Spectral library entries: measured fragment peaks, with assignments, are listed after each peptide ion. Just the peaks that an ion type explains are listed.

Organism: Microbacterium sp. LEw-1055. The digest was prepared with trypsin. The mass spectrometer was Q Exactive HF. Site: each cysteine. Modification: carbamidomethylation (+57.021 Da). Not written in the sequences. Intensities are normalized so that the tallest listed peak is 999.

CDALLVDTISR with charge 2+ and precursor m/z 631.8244
133.043	181	a1
175.119	186	y1
276.065	643	b2
347.102	999	b3
476.282	298	y4
591.308	103	y5
690.378	280	y6
803.470	500	y7
916.548	93	y8
987.578	78	y9
Posterior probability: 0.99

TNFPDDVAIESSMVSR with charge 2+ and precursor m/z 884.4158
175.118	107	y1
216.098	999	b2
262.149	59	y2
328.114	343	PDD internal
363.166	65	b3
427.182	78	PDDV internal
666.322	212	y6
795.364	232	y7
908.447	253	y8
979.485	466	y9
1078.558	67	y10
1193.586	78	y11
1405.662	500	y13
Posterior probability: 0.99

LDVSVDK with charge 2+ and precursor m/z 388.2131
60.045	20	immonium S
72.081	291	immonium V
84.081	97	immonium K-NH3
86.097	999	immonium L/I
129.102	219	y1-H2O
130.086	62	y1-NH3
147.113	91	y1
159.113	35	VS-CO internal
187.108	83	VS internal
201.123	102	a2
215.103	24	DV internal
229.118	41	b2
262.139	204	y2
284.124	26	DVS-H2O internal
302.134	30	DVS internal
361.207	27	y3
448.239	35	y4
547.305	29	y5
Posterior probability: 0.99